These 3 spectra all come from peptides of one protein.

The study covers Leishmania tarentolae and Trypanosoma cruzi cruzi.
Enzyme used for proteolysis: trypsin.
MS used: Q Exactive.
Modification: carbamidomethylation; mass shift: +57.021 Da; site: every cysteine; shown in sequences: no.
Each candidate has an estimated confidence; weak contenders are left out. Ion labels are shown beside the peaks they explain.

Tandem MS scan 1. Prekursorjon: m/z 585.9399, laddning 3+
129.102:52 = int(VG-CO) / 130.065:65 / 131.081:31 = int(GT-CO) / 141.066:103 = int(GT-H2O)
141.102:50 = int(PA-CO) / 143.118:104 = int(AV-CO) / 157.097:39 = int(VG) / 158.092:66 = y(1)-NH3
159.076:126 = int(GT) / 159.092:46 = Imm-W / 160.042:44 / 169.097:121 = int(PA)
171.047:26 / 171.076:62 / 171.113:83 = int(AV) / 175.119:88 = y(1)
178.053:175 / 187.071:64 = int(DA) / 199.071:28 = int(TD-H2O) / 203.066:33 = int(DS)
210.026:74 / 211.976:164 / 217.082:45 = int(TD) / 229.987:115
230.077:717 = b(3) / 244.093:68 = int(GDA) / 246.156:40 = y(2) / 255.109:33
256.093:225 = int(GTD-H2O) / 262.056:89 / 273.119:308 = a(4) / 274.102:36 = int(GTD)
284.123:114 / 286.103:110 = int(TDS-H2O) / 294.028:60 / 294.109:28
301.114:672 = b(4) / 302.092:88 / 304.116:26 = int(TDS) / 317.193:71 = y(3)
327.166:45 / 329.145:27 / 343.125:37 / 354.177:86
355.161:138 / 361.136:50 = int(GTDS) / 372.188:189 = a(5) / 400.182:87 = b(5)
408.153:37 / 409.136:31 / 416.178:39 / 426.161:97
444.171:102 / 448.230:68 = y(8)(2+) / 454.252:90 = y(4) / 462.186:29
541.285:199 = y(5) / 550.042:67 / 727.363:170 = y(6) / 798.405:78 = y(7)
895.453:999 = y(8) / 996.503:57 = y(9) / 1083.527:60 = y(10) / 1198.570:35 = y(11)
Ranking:
  GGDAVGTDSTPAWSHAAR, probability 99%

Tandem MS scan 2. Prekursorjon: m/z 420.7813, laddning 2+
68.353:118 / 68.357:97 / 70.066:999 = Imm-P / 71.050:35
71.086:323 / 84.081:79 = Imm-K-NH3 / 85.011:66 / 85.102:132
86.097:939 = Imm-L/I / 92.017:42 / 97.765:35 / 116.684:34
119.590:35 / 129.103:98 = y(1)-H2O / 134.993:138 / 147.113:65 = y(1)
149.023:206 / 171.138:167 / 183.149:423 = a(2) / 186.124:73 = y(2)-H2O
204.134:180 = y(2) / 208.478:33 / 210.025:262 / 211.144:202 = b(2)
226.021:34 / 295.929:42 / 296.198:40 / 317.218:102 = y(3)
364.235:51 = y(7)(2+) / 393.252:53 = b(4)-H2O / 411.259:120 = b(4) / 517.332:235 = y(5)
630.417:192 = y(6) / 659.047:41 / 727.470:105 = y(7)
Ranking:
  LPLSLIGK, probability 99%

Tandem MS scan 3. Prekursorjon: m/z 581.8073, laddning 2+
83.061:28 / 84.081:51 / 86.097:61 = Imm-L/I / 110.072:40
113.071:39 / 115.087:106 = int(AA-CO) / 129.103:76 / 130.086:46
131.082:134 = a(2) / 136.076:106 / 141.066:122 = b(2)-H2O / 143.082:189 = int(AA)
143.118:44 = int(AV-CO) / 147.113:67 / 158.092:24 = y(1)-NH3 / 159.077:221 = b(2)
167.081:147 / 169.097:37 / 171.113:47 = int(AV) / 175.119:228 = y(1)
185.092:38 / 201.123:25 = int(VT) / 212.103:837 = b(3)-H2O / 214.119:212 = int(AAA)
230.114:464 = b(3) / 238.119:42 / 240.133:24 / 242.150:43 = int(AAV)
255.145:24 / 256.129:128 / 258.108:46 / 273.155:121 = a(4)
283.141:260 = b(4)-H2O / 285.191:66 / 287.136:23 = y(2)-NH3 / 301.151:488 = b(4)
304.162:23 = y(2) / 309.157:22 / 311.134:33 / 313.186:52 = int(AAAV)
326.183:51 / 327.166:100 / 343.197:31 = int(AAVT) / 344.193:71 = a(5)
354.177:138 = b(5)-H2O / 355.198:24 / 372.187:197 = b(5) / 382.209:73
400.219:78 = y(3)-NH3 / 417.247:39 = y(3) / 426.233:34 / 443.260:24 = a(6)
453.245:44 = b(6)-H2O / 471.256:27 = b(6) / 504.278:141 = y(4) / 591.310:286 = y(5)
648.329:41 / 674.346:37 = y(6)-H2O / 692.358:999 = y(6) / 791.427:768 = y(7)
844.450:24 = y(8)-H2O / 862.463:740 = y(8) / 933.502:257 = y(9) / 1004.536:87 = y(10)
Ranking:
  ASAAAVTSSLER, probability 99%

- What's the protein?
  Uncharacterized protein (LtaPh_3408100, A0A640KRK2, Leishmania tarentolae).

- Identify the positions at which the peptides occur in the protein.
  LPLSLIGK (72-79), GGDAVGTDSTPAWSHAAR (224-241), ASAAAVTSSLER (358-369).

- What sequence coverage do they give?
  In residues: 38 of 495, or 8%.